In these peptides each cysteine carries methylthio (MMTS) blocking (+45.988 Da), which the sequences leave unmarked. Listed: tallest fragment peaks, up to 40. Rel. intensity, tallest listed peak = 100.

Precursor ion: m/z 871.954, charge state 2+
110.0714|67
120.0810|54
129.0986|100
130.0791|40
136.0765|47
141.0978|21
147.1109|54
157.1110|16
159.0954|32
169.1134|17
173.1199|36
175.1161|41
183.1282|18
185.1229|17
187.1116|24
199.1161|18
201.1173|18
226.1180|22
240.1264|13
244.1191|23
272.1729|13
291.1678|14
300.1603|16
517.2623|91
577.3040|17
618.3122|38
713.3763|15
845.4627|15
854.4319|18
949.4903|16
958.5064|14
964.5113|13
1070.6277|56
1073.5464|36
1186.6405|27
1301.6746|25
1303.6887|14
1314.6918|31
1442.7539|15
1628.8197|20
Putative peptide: SLNNQIDNLLTPEGSK
Posterior probability: 99%
Modifications: none
Elemental formula: C73H123N21O28
Calculated monoisotopic mass: 1741.8846 Da
Share of listed intensity explained: 27%
Bonds covered: 8 of 15
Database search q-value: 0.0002
Marked peaks: 517.2623 [y(5)]; 147.1109 [y(1)]; 618.3122 [y(6)]; 1073.5464 [y(10)]; 1314.6918 [y(12)]; 1186.6405 [y(11)]; 713.3763 [y(7)-H2O]; 958.5064 [y(9)]; 291.1678 [y(3)]

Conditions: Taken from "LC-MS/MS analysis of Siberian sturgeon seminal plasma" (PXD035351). Organism: Acipenser baerii. Protease: trypsin. Instrument used: Orbitrap Exploris 480.